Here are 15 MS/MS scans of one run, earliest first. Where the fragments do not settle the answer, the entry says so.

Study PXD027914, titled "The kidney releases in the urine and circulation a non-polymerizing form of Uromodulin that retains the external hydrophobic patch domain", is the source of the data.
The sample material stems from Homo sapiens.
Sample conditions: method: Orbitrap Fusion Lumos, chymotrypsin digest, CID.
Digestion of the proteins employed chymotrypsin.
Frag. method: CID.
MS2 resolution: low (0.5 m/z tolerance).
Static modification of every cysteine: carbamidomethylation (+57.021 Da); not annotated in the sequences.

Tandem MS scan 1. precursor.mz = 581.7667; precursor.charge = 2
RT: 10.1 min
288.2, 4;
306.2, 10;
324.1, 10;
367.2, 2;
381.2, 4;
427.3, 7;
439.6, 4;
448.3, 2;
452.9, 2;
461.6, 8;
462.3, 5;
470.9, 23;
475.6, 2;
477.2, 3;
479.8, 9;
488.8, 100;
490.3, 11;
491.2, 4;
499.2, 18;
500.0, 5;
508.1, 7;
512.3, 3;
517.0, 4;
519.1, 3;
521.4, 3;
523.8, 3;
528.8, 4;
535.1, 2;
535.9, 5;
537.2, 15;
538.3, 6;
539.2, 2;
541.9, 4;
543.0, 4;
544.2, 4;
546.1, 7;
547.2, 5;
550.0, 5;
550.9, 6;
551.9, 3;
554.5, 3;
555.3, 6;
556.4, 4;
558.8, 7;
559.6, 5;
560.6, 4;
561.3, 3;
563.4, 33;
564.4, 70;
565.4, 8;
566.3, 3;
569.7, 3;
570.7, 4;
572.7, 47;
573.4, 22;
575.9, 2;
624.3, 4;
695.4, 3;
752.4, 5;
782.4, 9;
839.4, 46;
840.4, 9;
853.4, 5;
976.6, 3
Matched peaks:
* 306.2 = b3-H2O
* 324.1 = b3
* 381.2 = b4
* 470.9 = b9^2
* 479.8 = y9-H2O^2
* 488.8 = y9^2
* 499.2 = b10^2
* 572.7 = precursor-H2O^2
* 624.3 = b6
* 695.4 = y6
* 752.4 = b7
* 782.4 = y7
* 839.4 = y8
* 840.4 = y8 isotope
* 853.4 = b8
* 976.6 = y9
Match: GQ(deam)HGSRQTSGF [0.98]

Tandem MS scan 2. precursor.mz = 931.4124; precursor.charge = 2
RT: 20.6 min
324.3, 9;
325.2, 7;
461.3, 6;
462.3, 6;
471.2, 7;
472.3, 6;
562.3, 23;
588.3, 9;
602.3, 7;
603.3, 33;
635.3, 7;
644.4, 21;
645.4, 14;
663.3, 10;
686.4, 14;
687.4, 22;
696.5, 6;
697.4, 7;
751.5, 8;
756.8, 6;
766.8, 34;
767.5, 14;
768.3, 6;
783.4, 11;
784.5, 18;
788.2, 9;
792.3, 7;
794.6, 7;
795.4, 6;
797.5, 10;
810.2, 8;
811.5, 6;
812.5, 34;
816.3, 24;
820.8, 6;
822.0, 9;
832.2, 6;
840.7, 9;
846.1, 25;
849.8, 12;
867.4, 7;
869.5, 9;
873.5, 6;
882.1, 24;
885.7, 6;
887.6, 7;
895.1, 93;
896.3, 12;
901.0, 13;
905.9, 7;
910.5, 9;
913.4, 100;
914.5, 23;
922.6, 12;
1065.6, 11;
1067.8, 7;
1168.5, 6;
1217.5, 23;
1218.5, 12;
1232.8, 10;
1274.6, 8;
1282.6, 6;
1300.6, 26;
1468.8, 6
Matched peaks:
* 562.3 = y5
* 663.3 = y6
* 751.5 = b8
* 882.1 = y17^2
* 922.6 = precursor-H2O^2
* 1168.5 = y11
* 1282.6 = b13-H2O
* 1300.6 = b13
* 1468.8 = b15
Match: VVVSHTAGSSCNTPASCQ [0.90]

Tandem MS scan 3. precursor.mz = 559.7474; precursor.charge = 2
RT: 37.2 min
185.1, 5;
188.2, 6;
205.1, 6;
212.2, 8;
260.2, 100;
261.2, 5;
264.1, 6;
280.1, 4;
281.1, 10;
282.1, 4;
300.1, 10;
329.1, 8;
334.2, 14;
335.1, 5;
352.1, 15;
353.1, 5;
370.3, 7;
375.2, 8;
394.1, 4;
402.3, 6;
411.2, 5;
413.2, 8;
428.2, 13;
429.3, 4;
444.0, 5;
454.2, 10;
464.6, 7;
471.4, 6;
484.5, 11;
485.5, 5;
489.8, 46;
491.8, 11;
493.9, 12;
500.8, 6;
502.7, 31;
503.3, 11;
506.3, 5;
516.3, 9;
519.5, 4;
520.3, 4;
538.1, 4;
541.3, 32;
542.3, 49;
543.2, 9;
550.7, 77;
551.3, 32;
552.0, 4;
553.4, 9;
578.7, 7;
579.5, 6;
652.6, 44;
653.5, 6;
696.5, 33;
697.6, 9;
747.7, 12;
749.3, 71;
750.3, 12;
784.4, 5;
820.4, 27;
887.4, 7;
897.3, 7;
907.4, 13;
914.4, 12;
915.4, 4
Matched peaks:
* 205.1 = y1
* 212.2 = b2
* 281.1 = b3-H2O
* 352.1 = b4-H2O
* 370.3 = b4
* 375.2 = y5^2
* 454.2 = y7^2
* 493.9 = y8-H2O^2
* 502.7 = y8^2
* 550.7 = precursor-H2O^2
* 749.3 = y5
* 750.3 = y5 isotope
* 820.4 = y6
* 897.3 = b8-NH3
* 907.4 = y7
* 914.4 = b8
* 915.4 = b8 isotope
Match: NPSAPRCMW [0.99]

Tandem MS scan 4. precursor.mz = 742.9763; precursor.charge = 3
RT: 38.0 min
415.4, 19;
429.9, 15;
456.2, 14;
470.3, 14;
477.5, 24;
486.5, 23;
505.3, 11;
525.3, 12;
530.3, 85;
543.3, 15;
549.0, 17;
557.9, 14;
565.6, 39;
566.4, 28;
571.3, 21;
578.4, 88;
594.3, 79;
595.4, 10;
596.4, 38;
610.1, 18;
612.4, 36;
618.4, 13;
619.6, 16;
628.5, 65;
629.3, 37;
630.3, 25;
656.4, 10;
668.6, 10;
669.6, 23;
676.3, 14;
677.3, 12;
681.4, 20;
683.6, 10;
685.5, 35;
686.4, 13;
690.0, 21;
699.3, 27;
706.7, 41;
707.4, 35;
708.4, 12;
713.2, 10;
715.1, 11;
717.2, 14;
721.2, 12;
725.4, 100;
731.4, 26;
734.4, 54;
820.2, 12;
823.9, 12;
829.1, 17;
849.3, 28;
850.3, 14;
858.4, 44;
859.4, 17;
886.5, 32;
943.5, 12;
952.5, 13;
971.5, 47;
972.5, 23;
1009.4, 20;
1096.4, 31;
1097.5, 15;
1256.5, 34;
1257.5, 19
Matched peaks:
* 429.9 = b8^2
* 456.2 = y5
* 486.5 = b9^2
* 505.3 = y9^2
* 549.0 = y10^2
* 571.3 = y6
* 610.1 = b11^2
* 685.5 = y12^2
* 690.0 = b12^2
* 734.4 = y7
* 829.1 = b14^2
* 849.3 = y8
* 850.3 = y8 isotope
* 858.4 = b8
* 859.4 = b8 isotope
* 943.5 = b17^2 or a9
* 971.5 = b9
* 972.5 = b9 isotope
* 1009.4 = y9
* 1096.4 = y10
* 1097.5 = y10 isotope
* 1256.5 = y11
* 1257.5 = y11 isotope
Match: NREGSNSLICSCDYDGGSVH [0.90]

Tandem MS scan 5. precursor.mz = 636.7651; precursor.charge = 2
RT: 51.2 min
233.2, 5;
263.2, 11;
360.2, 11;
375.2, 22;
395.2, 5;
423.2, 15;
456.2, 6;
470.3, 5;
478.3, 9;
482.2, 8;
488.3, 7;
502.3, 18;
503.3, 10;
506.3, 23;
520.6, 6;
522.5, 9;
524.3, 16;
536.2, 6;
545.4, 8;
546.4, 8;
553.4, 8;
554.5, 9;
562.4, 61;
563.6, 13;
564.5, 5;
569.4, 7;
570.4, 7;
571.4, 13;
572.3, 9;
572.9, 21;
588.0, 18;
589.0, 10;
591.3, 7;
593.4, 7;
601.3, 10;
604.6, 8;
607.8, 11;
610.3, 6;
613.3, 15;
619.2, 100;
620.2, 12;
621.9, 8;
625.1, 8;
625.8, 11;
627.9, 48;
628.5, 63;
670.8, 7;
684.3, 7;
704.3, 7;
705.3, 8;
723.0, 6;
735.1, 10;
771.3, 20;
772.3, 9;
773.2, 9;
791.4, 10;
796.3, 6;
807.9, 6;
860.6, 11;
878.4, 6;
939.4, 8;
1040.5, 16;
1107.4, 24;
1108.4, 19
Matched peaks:
* 395.2 = y3
* 482.2 = y4
* 502.3 = b5
* 569.4 = y5
* 627.9 = precursor-H2O^2
* 684.3 = y6
* 704.3 = b7
* 771.3 = y7
* 772.3 = y7 isotope
* 791.4 = b8
* 878.4 = b9
* 1107.4 = b11
* 1108.4 = b11 isotope
Match: SDGLESN(deam)SSTQF [0.99]

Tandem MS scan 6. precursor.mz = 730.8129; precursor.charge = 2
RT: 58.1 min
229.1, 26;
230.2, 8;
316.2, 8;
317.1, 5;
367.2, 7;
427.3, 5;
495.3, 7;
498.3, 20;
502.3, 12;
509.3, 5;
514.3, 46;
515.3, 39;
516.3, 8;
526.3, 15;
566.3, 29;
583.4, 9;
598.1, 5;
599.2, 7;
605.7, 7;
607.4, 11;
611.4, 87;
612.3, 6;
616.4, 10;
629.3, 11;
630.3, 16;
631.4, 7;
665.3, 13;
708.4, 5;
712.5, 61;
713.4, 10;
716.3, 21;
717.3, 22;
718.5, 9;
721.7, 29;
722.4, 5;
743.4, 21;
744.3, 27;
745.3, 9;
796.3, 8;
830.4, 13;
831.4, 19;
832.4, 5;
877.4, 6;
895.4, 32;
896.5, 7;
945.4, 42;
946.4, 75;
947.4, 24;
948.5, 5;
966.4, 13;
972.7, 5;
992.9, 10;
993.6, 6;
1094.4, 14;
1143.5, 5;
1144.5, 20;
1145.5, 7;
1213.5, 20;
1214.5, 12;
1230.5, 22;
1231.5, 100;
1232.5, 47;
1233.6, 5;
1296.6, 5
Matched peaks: none
Match: unidentified

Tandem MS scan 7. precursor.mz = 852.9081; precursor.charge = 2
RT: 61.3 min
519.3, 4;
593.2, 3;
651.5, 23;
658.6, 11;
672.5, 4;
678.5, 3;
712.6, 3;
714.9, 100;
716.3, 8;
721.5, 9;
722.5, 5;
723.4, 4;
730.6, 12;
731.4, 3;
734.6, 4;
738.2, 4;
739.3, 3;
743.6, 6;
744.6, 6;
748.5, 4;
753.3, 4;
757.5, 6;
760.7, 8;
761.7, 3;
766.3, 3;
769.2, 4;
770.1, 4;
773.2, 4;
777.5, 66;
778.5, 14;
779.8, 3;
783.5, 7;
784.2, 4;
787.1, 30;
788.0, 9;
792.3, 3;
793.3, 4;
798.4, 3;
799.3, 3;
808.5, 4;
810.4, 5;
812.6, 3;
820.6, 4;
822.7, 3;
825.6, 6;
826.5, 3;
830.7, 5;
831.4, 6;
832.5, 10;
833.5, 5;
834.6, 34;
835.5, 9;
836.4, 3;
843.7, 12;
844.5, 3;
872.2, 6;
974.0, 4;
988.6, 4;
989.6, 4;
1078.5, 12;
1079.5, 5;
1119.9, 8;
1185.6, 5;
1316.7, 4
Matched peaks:
* 658.6 = y12^2
* 716.3 = b7
* 721.5 = b14-H2O^2
* 730.6 = b14^2
* 773.2 = b8
* 787.1 = b15^2
* 832.5 = y7
* 833.5 = y7 isotope
* 843.7 = precursor-H2O^2
* 988.6 = y9
Match: TDGDPTEGVTDRSQIL as its M+1 isotope [0.99]

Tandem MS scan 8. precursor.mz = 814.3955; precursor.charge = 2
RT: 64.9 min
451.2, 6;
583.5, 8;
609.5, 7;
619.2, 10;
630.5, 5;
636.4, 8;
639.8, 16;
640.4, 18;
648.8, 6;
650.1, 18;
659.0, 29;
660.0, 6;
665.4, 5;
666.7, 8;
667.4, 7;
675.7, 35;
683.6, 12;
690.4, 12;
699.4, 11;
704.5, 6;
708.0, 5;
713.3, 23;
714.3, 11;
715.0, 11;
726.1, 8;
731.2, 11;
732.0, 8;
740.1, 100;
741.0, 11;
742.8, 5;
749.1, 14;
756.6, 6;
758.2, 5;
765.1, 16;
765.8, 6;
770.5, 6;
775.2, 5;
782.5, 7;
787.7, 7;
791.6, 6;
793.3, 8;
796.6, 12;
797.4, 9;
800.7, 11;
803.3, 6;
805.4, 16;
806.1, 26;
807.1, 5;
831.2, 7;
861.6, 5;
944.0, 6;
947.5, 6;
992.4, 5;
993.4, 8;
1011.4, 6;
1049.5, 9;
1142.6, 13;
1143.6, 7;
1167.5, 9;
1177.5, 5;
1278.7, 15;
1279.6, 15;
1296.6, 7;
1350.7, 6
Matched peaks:
* 451.2 = b4
* 583.5 = b10^2
* 675.7 = b12^2
* 690.4 = y6-H2O
* 740.1 = b13^2
* 791.6 = b7
* 805.4 = precursor-H2O^2
* 1049.5 = y9
* 1177.5 = y10
* 1278.7 = b11
* 1279.6 = b11 isotope
Match: TVHLKPDENMIAEM [0.99]

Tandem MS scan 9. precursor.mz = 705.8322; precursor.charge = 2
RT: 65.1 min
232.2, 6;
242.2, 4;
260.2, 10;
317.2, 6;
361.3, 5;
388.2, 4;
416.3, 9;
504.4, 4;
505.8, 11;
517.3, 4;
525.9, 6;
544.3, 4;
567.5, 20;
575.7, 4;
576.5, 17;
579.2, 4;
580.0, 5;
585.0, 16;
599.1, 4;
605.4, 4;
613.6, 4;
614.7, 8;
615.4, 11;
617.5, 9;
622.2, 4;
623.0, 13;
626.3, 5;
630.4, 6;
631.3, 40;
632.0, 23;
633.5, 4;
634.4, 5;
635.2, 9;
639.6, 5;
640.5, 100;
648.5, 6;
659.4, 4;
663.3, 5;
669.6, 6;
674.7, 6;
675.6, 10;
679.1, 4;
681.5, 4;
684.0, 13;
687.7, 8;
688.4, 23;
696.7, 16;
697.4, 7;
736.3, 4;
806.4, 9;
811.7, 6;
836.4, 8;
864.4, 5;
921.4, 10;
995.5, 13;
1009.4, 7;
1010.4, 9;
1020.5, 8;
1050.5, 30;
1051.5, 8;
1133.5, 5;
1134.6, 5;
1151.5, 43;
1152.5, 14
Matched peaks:
* 232.2 = a2
* 260.2 = y2 or b2
* 317.2 = b3
* 361.3 = y3
* 388.2 = a4
* 416.3 = b4
* 544.3 = b5
* 567.5 = y10-H2O^2 or b10-H2O^2
* 576.5 = y10^2 or b10^2
* 605.4 = y5
* 631.3 = a6 or b11-H2O^2
* 640.5 = b11^2
* 659.4 = b6
* 696.7 = precursor-H2O^2
* 806.4 = b7
* 921.4 = b8
* 995.5 = y8
* 1050.5 = b9
* 1051.5 = b9 isotope
* 1151.5 = y10 or b10
Match: CVGVKDFN(deam)ETQL [0.99]

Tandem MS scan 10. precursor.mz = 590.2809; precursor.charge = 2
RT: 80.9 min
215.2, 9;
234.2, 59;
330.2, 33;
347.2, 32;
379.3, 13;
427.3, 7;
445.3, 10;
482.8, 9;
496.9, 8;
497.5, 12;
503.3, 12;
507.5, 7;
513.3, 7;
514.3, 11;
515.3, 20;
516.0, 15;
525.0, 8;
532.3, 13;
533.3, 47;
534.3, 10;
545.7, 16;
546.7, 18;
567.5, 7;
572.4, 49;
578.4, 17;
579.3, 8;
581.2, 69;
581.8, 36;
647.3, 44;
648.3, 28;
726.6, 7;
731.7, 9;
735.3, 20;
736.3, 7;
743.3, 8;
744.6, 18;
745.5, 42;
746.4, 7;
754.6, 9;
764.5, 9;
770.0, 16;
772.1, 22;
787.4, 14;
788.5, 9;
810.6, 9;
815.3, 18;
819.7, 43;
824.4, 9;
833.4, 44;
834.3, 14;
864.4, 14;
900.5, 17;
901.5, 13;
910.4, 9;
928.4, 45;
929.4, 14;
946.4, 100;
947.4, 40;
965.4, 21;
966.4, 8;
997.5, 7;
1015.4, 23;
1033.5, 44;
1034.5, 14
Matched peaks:
* 215.2 = b2
* 234.2 = y2
* 347.2 = y3
* 427.3 = b4-H2O
* 445.3 = b4
* 514.3 = b5-H2O
* 515.3 = y4-H2O
* 532.3 = b5
* 533.3 = y4
* 534.3 = y4 isotope
* 581.2 = precursor-H2O^2
* 647.3 = b6
* 648.3 = y5
* 735.3 = y6
* 736.3 = y6 isotope
* 815.3 = b7-H2O
* 833.4 = b7
* 834.3 = b7 isotope
* 864.4 = y7
* 928.4 = b8-H2O
* 929.4 = b8-H2O isotope
* 946.4 = b8
* 947.4 = b8 isotope
* 965.4 = y8
* 966.4 = y8 isotope
* 1015.4 = b9-H2O
* 1033.5 = b9
* 1034.5 = b9 isotope
Match: TITESDWLSQ [0.99]

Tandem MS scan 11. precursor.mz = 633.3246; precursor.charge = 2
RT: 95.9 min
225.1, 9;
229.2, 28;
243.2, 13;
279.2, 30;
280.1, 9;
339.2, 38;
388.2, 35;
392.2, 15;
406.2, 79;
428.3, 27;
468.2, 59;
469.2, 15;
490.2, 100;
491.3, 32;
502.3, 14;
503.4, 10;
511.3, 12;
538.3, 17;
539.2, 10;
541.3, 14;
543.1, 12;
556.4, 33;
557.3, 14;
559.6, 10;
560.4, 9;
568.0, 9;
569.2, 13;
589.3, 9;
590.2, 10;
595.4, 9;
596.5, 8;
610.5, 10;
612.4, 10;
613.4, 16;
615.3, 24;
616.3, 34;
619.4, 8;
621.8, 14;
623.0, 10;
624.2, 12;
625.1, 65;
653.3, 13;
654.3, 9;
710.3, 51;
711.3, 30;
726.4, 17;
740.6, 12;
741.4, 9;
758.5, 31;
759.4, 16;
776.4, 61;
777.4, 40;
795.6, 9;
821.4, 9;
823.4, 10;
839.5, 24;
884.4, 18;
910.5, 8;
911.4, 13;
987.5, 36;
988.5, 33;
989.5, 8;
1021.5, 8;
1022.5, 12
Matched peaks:
* 279.2 = y2
* 490.2 = y4
* 491.3 = y4 isotope
* 538.3 = b5-H2O
* 556.4 = b5
* 557.3 = b5 isotope
* 595.4 = b6-H2O
* 613.4 = b6
* 653.3 = y5
* 710.3 = y6
* 711.3 = y6 isotope
* 758.5 = b7-H2O
* 759.4 = b7-H2O isotope
* 776.4 = b7
* 823.4 = y7
* 910.5 = y8
* 987.5 = b9
Match: ILESIGYPNPY [0.99]

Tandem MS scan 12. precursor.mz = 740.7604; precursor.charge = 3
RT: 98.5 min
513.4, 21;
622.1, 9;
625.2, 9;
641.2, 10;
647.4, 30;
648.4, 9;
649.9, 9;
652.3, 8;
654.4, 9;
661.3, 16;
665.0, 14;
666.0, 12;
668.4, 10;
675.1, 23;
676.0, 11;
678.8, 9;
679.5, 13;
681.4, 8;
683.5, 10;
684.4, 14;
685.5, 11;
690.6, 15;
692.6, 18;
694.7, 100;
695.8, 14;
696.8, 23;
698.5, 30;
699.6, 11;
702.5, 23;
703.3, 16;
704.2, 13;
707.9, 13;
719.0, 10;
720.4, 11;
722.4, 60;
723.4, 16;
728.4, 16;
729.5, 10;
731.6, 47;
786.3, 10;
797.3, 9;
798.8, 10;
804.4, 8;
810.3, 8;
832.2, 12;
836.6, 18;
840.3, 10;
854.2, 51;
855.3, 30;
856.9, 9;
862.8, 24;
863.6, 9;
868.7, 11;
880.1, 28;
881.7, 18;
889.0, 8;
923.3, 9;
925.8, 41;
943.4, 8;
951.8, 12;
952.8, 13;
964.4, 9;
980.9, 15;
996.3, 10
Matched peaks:
* 513.4 = y5
* 622.1 = y11^2
* 690.6 = y12^2
* 692.6 = b11^2
* 832.2 = y14^2
* 836.6 = y8
* 854.2 = b14^2
* 881.7 = y15^2
* 996.3 = y17^2
Match: DLTKVWPHKDYPLIPVGKL as its M+1 isotope [0.99]

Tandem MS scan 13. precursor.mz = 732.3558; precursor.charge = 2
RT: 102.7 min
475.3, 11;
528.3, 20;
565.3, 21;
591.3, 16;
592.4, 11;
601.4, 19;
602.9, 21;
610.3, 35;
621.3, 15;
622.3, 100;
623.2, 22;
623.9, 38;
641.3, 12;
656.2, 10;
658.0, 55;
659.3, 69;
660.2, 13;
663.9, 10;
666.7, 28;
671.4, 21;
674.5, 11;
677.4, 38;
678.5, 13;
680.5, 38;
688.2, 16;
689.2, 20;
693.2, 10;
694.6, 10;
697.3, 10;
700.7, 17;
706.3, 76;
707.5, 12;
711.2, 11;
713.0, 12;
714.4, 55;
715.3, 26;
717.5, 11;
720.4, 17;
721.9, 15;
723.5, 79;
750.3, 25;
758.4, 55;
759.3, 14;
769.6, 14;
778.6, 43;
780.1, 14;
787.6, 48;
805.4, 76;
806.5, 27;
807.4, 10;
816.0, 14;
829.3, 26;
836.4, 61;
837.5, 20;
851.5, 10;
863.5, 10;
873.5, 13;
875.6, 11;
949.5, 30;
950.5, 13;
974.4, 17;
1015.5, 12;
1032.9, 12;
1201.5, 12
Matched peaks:
* 475.3 = b4
* 528.3 = b5-H2O
* 591.3 = y6
* 641.3 = b6-H2O
* 659.3 = b6
* 660.2 = b6 isotope
* 706.3 = y7
* 707.5 = y7 isotope
* 723.5 = precursor-H2O^2
* 758.4 = b7
* 759.3 = b7 isotope
* 805.4 = y8
* 806.5 = y8 isotope
* 873.5 = b8
* 974.4 = b9
* 1201.5 = b12-H2O
Match: EGCQAIVDTGTSLL [0.85]

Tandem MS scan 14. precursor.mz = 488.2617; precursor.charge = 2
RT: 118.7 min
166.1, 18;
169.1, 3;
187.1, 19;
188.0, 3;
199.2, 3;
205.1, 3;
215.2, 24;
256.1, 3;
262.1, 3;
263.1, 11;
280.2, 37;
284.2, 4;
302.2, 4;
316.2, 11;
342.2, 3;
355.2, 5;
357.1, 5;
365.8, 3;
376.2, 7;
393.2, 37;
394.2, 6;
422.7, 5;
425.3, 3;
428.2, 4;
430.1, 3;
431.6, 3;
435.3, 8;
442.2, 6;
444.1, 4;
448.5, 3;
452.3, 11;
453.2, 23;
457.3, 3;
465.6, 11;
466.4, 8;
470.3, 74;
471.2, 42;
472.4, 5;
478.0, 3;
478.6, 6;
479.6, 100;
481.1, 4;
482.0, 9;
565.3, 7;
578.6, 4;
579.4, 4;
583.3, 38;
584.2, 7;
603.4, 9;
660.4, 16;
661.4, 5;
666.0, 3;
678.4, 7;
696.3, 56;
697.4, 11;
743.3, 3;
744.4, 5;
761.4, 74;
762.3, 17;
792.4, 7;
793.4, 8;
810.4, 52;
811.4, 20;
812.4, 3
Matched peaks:
* 166.1 = y1
* 187.1 = a2
* 215.2 = b2
* 262.1 = y2-H2O
* 263.1 = y2-NH3
* 280.2 = y2
* 316.2 = b3
* 355.2 = b4-H2O
* 376.2 = y3-NH3
* 393.2 = y3
* 394.2 = y3 isotope
* 442.2 = a5
* 452.3 = b5-H2O
* 453.2 = b5-NH3
* 470.3 = b5
* 479.6 = precursor-H2O^2
* 565.3 = b6-H2O
* 583.3 = b6
* 584.2 = b6 isotope
* 603.4 = y5
* 660.4 = y6
* 661.4 = y6 isotope
* 678.4 = b7-H2O
* 696.3 = b7
* 697.4 = b7 isotope
* 743.3 = y7-H2O
* 744.4 = y7-NH3
* 761.4 = y7
* 762.3 = y7 isotope
* 792.4 = b8-H2O
* 793.4 = b8-NH3
* 810.4 = b8
* 811.4 = b8 isotope
Match: N(deam)VTGPILNF [0.98]

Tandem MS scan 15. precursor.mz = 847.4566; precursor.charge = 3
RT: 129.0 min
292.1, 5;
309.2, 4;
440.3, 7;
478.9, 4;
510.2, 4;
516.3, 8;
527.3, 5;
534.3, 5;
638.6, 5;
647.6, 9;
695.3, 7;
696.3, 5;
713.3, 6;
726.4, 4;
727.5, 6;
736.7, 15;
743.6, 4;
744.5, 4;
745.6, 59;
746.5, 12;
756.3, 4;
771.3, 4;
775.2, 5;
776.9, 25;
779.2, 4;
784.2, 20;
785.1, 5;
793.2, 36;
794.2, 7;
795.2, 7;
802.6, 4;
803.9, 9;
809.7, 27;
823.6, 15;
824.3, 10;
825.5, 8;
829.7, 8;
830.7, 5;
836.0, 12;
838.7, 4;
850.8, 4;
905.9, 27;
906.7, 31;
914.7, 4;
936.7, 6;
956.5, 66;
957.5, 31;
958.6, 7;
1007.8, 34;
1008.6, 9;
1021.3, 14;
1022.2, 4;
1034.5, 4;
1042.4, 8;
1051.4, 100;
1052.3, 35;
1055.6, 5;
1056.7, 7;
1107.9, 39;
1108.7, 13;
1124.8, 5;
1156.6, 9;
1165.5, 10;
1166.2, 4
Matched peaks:
* 309.2 = b3-H2O
* 440.3 = b4
* 510.2 = b5-NH3
* 516.3 = y4
* 527.3 = b5
* 647.6 = y11^2
* 713.3 = b6
* 736.7 = y13-H2O^2
* 743.6 = b13^2
* 745.6 = y13^2
* 784.2 = b14-H2O^2
* 793.2 = b14^2
* 809.7 = y21^3
* 914.7 = y16^2
* 956.5 = y8
* 957.5 = y8 isotope
* 1007.8 = y17^2
* 1034.5 = b9-NH3
* 1051.4 = y18^2 or b9
* 1055.6 = y9
* 1107.9 = y19^2
* 1156.6 = y10
* 1165.5 = y20^2
Match: NPN(deam)ISWQPIPVHTVPITEDRLL [0.70] or N(deam)PNISWQPIPVHTVPITEDRLL [0.25]
The fragments leave the site open.